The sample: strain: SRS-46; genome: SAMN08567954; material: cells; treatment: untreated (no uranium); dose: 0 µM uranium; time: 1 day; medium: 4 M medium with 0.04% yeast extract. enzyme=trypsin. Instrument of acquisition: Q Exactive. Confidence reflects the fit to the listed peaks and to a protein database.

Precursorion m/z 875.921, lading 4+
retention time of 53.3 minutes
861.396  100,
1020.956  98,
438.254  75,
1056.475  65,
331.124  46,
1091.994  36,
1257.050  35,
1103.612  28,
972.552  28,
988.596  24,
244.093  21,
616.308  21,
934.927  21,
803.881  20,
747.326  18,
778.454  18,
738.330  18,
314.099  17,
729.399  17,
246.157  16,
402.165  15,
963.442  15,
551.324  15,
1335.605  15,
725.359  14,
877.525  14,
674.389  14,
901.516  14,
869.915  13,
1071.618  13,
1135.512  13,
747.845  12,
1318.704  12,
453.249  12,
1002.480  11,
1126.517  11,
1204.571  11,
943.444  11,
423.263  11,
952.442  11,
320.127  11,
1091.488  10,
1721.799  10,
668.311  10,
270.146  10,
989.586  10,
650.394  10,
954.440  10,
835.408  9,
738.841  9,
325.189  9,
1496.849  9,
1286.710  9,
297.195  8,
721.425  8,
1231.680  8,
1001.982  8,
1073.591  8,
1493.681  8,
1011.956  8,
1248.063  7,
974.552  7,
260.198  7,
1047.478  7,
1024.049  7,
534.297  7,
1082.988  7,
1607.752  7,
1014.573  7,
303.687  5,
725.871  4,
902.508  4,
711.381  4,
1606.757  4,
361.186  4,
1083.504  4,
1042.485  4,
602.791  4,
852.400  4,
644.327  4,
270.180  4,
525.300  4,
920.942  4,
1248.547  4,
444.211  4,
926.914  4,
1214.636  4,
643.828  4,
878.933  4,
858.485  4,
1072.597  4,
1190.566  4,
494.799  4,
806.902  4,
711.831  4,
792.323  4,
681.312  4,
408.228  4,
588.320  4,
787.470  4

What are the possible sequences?
1. STVEAEEAHHLMSALDFGDAASQDIPGAVQYLK (firm, 99%)

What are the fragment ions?
| m/z | ion |
|---|---|
| 861.396 | b16(2+) |
| 1020.956 | b19(2+) |
| 438.254 | y8(2+) |
| 1056.475 | b20(2+) |
| 331.124 | internal SQD |
| 1091.994 | b21(2+) |
| 1257.050 | b24(2+) |
| 1103.612 | y10 |
| 988.596 | y9 |
| 244.093 | internal QD |
| 616.308 | internal PGAVQY |
| 934.927 | b17(2+) |
| 803.881 | b15(2+) |
| 747.326 | b14(2+) |
| 778.454 | y7 |
| 738.330 | b14-H2O(2+) |
| 402.165 | internal ASQD |
| 963.442 | b18(2+) |
| 551.324 | y4 |
| 1335.605 | b12 |
| 1135.512 | b22(2+) |
| 1318.704 | y12 |
| 453.249 | internal PGAVQ |
| 1126.517 | b22-H2O(2+) |
| 1204.571 | b11 |
| 423.263 | y3 |
| 320.127 | internal DFG |
| 1091.488 | b10 |
| 1721.799 | b16 |
| 668.311 | b12(2+) |
| 270.146 | b3-H2O |
| 650.394 | y5 |
| 954.440 | b18-H2O(2+) |
| 325.189 | internal PGAV |
| 721.425 | y6 |
| 1231.680 | y11 |
| 1493.681 | b14 |
| 1011.956 | b19-H2O(2+) |
| 1248.063 | b24-H2O(2+) |
| 260.198 | y2 |
| 1047.478 | b20-H2O(2+) |
| 534.297 | y4-NH3 |
| 1082.988 | b21-H2O(2+) |
| 1607.752 | b15 iso1 |
| 1606.757 | b15 |
| 602.791 | b11(2+) |
| 852.400 | b16-H2O(2+) |
| 1248.547 | b24-NH3(2+) |
| 444.211 | internal SQDI |
| 1214.636 | y11-NH3 |
| 858.485 | y8-NH3 |
| 494.799 | y9(2+) |
| 711.831 | b13(2+) |
Another precursor seems to contribute: AHTGLLDHVQVDYYGSM[+15.9949]VPISQVANLTLVDAR/4 at m/z 875.45, with y2 246.157, y3 361.186, y6 674.389, y7 787.470, y8 901.516, y9 972.552, y10 1071.618, y12 1286.710, y14 1496.849